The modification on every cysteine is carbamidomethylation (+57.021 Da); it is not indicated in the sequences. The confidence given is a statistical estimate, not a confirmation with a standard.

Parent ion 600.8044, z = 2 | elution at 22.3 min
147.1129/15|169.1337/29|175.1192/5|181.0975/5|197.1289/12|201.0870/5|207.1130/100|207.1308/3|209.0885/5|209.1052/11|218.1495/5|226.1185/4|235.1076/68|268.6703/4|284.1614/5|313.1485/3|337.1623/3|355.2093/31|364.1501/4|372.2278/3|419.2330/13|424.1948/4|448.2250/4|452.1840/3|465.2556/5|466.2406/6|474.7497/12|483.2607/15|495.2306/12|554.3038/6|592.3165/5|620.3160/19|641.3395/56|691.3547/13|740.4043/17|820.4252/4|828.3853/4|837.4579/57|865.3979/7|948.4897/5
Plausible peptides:
#1 YAEPVSAQHAK - 0.99
Mods: none; Molecular formula: C53H81N15O17; Precursor mass error: +0.6 ppm; Matched intensity: 85%; Backbone bonds with an ion: 8 of 10; Observed mass: 1199.594 Da; Order not fixed by the main ion series: Y1-A2, A7-Q8
Labelled peaks: y(1) 147.1129; internal-PV-CO 169.1337; internal-PV 197.1289; internal-AE 201.0870; a(2) 207.1130; internal-HA 209.1052; y(2) 218.1495; b(2) 235.1076; internal-PVS 284.1614; internal-AQH 337.1623; y(3) 355.2093; b(3) 364.1501; y(8)^2 419.2330; internal-SAQH 424.1948; y(4)-H2O 465.2556; y(4)-NH3 466.2406; y(9)-H2O^2 474.7497; y(5) 554.3038; internal-PVSAQH 620.3160; y(6) 641.3395; y(7) 740.4043; y(8)-NH3 820.4252; b(8)-H2O 828.3853; y(8) 837.4579; y(9)-H2O 948.4897

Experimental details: The biological material was derived from Equus caballus. The study examines systemic proteome changes in early equine pregnancy by comparing blood plasma from pregnant and non-pregnant Thoroughbred mares at day 14 after ovulation. Plasma results were aligned with proteomes of uterine fluid (histotroph) and conceptus yolk sac fluid from 14-day pregnant mares. The proteins underwent trypsin digestion. Fragmentation: HCD.